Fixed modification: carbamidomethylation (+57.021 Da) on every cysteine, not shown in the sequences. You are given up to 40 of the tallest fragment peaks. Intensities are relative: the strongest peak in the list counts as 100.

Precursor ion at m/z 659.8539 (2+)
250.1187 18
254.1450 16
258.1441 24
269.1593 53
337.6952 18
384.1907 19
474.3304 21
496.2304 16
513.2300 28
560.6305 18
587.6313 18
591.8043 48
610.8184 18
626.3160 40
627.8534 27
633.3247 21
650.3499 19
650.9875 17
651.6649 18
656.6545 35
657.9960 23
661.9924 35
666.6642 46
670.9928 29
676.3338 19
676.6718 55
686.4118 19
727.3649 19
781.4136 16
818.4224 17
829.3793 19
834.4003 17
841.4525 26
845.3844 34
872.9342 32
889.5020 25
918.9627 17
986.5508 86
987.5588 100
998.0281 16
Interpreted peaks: 269.1593 -> b(3)-CH4SO, 474.3304 -> y(4), 627.8534 -> parent-CH4SO^2, 686.4118 -> y(6)-H2O, 845.3844 -> b(8), 889.5020 -> y(8), 986.5508 -> y(9), 987.5588 -> y(9) iso1
First choice: M[Oxidation]GKPGQTEITLK (confidence 90%)
Modified residues: oxidation on M1; Molecular formula: C56H99N15O19S; Calculated mass: 1317.6962 Da; Precursor error: -2.3 ppm; Neutral mass: 1317.693 Da; Order not fixed by the main ion series: M1-K3, G5-E8, I9-K12

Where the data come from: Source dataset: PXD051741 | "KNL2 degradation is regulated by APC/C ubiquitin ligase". Sample: Arabidopsis thaliana. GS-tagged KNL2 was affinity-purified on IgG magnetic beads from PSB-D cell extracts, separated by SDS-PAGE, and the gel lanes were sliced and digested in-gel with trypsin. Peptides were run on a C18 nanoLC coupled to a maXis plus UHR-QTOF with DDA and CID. Sample conditions: extract: IgG bead affinity purification, in-gel tryptic digest. Peptides were produced with trypsin as the protease. Spectrometer: maXis.